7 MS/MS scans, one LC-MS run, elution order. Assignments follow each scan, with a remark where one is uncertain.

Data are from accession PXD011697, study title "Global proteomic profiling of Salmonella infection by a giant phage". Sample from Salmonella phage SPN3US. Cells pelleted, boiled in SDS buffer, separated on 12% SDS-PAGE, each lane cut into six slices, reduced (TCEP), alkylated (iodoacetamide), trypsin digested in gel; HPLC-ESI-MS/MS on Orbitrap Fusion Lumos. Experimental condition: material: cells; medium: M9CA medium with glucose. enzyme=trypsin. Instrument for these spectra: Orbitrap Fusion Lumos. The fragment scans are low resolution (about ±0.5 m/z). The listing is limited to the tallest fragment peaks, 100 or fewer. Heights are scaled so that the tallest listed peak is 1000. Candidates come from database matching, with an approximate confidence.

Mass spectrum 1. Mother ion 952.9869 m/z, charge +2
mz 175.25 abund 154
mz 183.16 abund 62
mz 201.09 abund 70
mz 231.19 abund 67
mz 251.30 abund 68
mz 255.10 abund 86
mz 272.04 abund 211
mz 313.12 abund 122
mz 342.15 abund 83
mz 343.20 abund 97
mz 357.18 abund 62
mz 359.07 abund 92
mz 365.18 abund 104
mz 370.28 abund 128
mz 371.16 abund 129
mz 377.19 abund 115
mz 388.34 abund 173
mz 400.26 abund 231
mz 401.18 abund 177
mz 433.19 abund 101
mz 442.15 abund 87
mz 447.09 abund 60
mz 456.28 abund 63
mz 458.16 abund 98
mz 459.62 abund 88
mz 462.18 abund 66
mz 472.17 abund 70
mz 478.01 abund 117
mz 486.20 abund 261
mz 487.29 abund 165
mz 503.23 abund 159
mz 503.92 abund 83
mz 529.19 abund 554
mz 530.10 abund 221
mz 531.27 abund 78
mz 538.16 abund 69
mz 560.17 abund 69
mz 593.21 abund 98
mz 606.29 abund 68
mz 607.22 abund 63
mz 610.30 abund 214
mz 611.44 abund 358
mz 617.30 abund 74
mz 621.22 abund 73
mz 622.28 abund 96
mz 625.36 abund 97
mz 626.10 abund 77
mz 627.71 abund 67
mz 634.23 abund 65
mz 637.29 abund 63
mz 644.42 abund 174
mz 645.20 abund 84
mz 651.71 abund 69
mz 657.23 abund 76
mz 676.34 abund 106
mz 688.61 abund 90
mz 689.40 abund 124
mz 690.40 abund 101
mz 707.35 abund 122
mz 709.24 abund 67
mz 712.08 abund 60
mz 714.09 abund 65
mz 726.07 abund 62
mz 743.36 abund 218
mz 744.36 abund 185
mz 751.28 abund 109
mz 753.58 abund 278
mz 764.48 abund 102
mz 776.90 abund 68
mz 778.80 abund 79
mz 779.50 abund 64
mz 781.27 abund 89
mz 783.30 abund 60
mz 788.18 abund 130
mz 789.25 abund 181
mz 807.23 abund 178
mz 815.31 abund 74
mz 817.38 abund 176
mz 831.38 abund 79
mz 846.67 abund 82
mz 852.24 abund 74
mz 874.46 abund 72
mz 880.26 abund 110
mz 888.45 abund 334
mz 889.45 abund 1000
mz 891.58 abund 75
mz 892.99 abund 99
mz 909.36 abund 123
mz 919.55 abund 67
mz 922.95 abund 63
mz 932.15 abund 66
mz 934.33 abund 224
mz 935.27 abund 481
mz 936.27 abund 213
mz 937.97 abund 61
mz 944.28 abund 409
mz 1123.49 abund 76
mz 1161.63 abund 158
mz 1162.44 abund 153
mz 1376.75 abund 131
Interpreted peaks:
- 175.25: y_1
- 183.16: b_2-H2O
- 201.09: b_2
- 255.10: y_2-NH3
- 272.04: y_2
- 400.26: y_3
- 458.16: a_4
- 486.20: b_4
- 529.19: y_4
- 530.10: y_4 13C
- 644.42: y_5
- 743.36: y_6
- 764.48: b_7-NH3
- 781.27: b_7
- 788.18: y_13(2+)
- 944.28: precursor-NH3(2+)
- 1123.49: y_9
- 1161.63: b_10
Interpretation: VTERPVVHQDVDEQPR selected as M+1 [very strong]
Order not fixed by the main ion series: V1-T2, P5-V7, H8-D10

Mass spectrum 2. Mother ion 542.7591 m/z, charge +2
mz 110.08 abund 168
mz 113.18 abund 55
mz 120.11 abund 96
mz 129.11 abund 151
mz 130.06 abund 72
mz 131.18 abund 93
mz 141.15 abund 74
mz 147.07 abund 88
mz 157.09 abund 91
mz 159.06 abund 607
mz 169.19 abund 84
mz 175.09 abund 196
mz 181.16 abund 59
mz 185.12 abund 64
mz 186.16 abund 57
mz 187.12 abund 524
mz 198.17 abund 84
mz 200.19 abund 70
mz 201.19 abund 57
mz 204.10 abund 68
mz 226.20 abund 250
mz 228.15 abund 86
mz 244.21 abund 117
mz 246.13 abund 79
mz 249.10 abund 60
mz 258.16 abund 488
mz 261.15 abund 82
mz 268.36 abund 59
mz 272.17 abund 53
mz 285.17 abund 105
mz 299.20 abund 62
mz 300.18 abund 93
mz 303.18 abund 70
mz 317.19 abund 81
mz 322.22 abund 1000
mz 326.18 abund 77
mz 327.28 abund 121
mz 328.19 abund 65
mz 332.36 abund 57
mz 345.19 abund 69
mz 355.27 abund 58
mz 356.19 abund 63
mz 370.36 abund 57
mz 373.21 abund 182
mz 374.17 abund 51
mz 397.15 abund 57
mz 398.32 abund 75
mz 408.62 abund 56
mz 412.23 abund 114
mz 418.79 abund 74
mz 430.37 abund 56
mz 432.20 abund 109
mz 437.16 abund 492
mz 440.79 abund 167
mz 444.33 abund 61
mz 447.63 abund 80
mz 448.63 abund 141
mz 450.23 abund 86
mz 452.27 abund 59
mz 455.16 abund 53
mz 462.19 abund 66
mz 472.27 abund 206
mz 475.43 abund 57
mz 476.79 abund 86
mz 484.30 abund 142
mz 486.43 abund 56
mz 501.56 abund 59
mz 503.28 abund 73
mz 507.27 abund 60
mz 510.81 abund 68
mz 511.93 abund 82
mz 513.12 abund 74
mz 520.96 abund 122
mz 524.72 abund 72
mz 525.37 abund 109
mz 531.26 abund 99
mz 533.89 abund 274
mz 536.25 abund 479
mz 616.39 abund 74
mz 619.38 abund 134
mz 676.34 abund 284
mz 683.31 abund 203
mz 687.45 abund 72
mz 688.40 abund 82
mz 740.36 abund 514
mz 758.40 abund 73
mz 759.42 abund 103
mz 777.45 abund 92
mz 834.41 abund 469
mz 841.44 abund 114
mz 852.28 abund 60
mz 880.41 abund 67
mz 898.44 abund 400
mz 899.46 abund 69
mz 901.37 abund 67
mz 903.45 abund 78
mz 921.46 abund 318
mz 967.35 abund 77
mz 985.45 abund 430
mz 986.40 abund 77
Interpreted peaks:
- 120.11: F immonium
- 157.09: y_1-H2O
- 159.06: a_2
- 169.19: b_2-H2O
- 175.09: y_1
- 187.12: b_2
- 226.20: b_3-H2O
- 244.21: b_3
- 317.19: a_4
- 322.22: y_2
- 345.19: b_4
- 437.16: y_3
- 531.26: b_6-H2O
- 533.89: precursor-H2O(2+)
- 536.25: y_4
- 683.31: y_5
- 740.36: y_6
- 841.44: y_7
- 880.41: y_8-H2O
- 898.44: y_8
- 899.46: y_8 13C
- 967.35: y_9-H2O
- 985.45: y_9
- 986.40: y_9 13C
Interpretation: VSGTGFVN(+0.98)M(+15.99)R [very strong]
Protein's organism: Salmonella phage; Order not fixed by the main ion series: none

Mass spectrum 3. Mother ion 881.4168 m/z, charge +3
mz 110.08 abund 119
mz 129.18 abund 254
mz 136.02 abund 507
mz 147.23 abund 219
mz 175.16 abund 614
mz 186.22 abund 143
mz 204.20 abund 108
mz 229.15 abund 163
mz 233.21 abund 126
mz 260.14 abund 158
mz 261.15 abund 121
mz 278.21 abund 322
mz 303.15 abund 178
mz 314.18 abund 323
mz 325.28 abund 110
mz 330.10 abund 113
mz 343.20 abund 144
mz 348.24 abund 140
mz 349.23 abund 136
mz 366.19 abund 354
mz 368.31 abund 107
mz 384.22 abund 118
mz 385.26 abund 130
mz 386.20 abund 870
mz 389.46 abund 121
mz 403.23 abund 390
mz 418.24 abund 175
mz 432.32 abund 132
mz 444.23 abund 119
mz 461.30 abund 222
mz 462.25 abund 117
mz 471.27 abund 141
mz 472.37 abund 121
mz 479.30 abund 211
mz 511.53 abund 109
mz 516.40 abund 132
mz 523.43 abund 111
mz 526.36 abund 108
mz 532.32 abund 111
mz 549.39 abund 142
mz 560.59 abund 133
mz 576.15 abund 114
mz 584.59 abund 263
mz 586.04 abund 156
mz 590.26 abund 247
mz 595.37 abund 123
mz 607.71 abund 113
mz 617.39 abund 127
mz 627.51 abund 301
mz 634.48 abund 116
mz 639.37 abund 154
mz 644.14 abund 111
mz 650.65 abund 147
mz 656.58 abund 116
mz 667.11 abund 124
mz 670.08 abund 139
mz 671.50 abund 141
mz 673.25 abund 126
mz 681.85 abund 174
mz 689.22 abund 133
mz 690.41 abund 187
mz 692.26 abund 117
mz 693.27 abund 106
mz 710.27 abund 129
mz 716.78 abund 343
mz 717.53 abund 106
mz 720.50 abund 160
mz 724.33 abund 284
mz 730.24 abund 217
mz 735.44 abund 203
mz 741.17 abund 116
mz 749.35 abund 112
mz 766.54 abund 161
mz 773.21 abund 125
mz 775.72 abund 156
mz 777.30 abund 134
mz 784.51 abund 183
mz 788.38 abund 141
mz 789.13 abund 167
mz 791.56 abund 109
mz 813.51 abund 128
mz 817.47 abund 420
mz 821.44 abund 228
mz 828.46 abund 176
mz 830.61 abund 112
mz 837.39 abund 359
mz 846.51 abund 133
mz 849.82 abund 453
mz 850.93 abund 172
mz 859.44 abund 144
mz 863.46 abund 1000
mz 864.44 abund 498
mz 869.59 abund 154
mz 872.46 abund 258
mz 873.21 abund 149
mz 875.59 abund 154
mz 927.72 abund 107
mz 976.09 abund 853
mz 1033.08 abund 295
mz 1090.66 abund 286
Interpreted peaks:
- 136.02: Y immonium
- 175.16: y_1
- 260.14: b_2-H2O
- 278.21: b_2
- 314.18: y_5(2+)
- 471.27: y_4
- 627.51: y_5
- 670.08: y_11(2+)
- 692.26: b_6
- 720.50: y_12(2+)
- 784.51: y_13(2+)
- 869.59: b_15(2+)
- 875.59: precursor-H2O(3+)
- 927.72: y_15(2+)
- 976.09: y_16(2+)
- 1033.08: y_17(2+)
- 1090.66: y_18(2+)
Interpretation: YNANDNPTK(+57.02)QTAFSQYDRPQAR [moderate]

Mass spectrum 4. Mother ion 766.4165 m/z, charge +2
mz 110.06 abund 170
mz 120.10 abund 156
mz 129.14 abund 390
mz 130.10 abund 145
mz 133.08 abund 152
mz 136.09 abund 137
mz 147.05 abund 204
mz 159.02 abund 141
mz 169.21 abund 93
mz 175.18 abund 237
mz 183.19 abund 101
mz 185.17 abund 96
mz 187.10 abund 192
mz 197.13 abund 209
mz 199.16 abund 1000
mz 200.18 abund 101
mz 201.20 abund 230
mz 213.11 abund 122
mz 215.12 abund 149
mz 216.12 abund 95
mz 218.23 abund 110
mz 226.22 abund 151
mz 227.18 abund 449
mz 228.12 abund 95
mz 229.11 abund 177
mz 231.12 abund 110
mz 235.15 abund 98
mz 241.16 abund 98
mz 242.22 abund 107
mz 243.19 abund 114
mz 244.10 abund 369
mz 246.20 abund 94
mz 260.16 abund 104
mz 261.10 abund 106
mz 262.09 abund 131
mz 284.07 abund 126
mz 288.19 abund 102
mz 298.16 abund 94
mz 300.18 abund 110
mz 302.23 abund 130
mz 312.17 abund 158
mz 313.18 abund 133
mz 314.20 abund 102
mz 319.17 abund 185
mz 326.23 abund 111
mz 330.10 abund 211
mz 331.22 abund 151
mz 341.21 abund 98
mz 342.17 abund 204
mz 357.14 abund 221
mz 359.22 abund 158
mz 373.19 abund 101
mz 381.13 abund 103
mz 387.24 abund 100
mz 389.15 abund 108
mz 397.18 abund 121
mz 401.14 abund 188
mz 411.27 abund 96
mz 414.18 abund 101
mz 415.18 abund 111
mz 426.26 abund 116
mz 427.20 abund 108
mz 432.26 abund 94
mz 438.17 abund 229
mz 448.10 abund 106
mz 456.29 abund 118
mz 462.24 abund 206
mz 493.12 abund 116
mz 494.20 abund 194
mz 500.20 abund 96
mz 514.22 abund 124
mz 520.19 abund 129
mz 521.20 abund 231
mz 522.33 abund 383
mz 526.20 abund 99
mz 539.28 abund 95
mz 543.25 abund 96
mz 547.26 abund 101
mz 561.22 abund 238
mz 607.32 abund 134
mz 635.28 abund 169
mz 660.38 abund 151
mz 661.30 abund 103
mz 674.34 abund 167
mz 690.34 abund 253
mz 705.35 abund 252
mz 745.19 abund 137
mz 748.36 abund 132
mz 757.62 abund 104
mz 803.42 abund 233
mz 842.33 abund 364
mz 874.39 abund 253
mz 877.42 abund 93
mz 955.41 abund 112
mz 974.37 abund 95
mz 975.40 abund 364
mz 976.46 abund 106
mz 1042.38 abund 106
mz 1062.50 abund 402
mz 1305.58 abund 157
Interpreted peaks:
- 129.14: y_1-H2O
- 147.05: y_1
- 199.16: a_2
- 218.23: y_2
- 227.18: b_2
- 319.17: y_3
- 342.17: b_3
- 462.24: y_4
- 539.28: b_5-H2O
- 543.25: y_5-H2O
- 561.22: y_5
- 674.34: y_6
- 757.62: precursor-H2O(2+)
- 803.42: y_7
- 874.39: y_8
- 975.40: y_9
- 976.46: y_9 13C
- 1062.50: y_10
- 1305.58: y_12
Interpretation: LIDQSTAEIVE(+14.02)TAK [moderate]; or LIDQSTAE(+14.02)IVETAK [very weak]

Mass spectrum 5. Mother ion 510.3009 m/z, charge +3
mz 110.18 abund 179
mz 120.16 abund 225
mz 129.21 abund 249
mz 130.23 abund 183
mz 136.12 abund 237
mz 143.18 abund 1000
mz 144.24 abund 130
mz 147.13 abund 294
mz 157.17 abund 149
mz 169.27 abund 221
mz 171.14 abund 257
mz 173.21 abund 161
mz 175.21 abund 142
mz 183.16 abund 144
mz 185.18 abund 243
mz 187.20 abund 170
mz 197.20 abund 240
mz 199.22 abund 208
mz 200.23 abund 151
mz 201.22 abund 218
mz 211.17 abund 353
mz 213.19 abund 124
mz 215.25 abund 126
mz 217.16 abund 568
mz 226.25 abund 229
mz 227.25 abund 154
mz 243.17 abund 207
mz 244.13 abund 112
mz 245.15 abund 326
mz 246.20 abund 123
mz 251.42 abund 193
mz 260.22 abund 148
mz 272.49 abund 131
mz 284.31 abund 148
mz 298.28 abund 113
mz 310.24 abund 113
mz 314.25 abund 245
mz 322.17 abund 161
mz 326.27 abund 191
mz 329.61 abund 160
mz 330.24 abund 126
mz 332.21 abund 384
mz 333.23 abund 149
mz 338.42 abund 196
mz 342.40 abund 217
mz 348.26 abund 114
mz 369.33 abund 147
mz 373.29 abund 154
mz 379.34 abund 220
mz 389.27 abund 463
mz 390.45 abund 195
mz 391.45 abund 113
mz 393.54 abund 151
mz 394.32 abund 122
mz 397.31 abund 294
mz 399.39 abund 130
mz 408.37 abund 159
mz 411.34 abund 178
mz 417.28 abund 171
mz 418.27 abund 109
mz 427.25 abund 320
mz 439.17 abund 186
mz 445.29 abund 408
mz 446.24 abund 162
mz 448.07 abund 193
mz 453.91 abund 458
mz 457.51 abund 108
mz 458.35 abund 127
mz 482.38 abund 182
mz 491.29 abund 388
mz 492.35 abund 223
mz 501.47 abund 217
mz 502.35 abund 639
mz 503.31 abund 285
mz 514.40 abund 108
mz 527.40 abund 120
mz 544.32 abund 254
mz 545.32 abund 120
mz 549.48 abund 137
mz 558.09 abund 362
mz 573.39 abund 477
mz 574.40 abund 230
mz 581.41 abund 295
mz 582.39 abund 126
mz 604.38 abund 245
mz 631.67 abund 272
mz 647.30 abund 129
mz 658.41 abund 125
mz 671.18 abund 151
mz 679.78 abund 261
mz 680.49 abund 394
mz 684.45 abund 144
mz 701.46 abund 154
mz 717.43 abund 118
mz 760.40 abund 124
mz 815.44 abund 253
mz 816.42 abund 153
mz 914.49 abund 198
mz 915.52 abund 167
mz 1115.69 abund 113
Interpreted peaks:
- 120.16: F immonium
- 143.18: a_2
- 147.13: y_1
- 171.14: b_2
- 314.25: y_2-H2O
- 332.21: y_2
- 389.27: y_3
- 408.37: y_7(2+)
- 453.91: y_12(3+)
- 491.29: y_13(3+)
- 502.35: y_4
- 503.31: y_4 13C
- 514.40: b_10(2+) or y_9(2+)
- 558.09: y_10(2+)
- 573.39: y_5
- 574.40: y_5 13C
- 631.67: y_11(2+)
- 684.45: y_6-NH3
- 701.46: y_6
- 815.44: y_7
- 816.42: y_7 13C
- 914.49: y_8
Interpretation: GLPFSIVNQALGK(+57.02)K [strong]
Order not fixed by the main ion series: S5-I6

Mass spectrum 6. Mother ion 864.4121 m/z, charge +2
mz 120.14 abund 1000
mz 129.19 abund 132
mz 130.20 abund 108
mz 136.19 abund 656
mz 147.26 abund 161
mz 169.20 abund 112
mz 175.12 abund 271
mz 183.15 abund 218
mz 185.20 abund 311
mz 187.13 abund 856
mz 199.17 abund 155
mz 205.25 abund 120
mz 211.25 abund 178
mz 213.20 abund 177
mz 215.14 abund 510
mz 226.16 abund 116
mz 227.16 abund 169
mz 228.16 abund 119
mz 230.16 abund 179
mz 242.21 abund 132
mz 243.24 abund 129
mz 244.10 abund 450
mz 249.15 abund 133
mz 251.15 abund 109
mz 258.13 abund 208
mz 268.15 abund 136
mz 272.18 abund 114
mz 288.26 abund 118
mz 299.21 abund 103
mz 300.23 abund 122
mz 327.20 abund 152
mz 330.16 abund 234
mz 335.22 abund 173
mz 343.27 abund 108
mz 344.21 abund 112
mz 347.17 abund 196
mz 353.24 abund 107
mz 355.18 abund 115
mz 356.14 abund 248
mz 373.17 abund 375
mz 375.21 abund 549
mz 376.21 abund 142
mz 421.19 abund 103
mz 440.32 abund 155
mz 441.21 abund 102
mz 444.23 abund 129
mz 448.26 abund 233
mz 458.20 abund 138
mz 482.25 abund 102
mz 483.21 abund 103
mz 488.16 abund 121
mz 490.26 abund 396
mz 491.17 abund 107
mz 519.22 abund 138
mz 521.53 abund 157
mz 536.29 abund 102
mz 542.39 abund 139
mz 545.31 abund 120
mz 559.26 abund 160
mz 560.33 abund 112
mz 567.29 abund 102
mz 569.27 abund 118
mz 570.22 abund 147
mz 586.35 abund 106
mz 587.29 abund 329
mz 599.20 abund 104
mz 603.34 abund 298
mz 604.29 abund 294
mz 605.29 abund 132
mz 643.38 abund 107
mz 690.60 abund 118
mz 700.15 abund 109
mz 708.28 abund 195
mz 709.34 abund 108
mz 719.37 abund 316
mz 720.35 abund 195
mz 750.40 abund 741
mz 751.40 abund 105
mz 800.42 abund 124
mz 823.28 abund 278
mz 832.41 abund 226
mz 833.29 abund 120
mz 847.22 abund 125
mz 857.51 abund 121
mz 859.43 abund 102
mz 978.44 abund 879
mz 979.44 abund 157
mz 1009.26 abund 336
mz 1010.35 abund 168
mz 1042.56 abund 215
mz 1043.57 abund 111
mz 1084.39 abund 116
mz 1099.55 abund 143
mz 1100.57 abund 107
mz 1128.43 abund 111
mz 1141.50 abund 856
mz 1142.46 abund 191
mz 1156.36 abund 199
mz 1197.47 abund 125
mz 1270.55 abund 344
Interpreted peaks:
- 120.14: F immonium
- 136.19: Y immonium
- 175.12: y_1
- 187.13: a_2
- 215.14: b_2
- 288.26: y_2
- 330.16: b_3
- 375.21: y_3
- 376.21: y_3 13C
- 458.20: b_4
- 490.26: y_4
- 491.17: y_4 13C
- 559.26: a_5
- 569.27: b_5-H2O
- 570.22: b_5-NH3
- 586.35: y_5-NH3
- 587.29: b_5
- 603.34: y_5
- 750.40: y_6
- 751.40: y_6 13C
- 978.44: y_8 or b_8
- 1141.50: y_9
- 1142.46: y_9 13C
- 1270.55: y_10
Interpretation: DVDQQ(+0.98)YLDFLDSLR [very strong]
Order not fixed by the main ion series: D1-V2, Y6-D8

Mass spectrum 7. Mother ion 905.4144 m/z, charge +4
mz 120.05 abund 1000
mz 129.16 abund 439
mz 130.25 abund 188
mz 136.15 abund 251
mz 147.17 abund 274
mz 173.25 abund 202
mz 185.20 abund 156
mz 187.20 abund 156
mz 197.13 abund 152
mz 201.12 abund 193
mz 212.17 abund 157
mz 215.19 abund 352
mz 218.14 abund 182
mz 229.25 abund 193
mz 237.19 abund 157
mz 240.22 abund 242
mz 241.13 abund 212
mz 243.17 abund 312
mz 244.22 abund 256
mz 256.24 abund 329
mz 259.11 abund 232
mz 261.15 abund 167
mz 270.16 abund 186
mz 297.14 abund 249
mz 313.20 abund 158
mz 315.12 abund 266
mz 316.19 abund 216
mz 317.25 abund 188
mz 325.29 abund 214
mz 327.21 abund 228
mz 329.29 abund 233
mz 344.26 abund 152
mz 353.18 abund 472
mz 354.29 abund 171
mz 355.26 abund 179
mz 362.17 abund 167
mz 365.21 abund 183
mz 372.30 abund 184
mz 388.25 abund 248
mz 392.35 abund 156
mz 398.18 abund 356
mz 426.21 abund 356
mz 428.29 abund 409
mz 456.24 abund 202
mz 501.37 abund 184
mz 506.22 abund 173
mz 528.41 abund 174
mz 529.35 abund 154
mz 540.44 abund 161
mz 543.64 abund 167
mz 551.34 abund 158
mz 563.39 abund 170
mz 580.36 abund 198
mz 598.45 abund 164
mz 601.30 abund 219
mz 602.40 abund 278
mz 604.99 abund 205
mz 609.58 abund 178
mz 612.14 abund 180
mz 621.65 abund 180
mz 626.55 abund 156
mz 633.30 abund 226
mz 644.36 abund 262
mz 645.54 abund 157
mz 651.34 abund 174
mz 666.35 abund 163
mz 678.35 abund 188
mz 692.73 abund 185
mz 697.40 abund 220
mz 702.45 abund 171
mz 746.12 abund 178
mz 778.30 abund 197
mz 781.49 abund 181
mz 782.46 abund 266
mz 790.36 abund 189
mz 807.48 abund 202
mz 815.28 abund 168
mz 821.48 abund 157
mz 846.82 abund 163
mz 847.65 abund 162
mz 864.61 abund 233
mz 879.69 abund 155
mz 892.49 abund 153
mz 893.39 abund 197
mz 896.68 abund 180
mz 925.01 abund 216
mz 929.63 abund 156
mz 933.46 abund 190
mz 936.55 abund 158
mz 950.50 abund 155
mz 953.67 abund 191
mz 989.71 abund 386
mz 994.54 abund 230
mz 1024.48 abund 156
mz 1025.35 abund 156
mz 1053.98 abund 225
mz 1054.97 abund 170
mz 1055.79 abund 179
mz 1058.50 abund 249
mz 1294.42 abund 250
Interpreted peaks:
- 120.05: F immonium
- 129.16: y_1-H2O
- 136.15: Y immonium
- 147.17: y_1
- 173.25: a_2
- 201.12: b_2
- 243.17: y_2-H2O
- 261.15: y_2
- 297.14: b_3-H2O
- 315.12: b_3
- 344.26: y_3-H2O
- 362.17: y_3
- 428.29: b_4
- 580.36: y_4
- 644.36: b_6
- 678.35: y_5-NH3
- 790.36: b_7-NH3
- 807.48: b_7
- 896.68: y_15(2+)
- 925.01: y_16(2+)
- 989.71: y_17(2+)
- 1024.48: b_9
- 1053.98: y_18(2+)
- 1058.50: y_8
- 1294.42: y_10
Interpretation: VTNLTDYGC(+57.02)FVEIEEGVEGLVHVSEM(+15.99)DW(+31.99)TNK [strong]
Order not fixed by the main ion series: V1-T2, T5-D6, G8-C9, F10-I13, V17-V21, H22-V23, S24-D27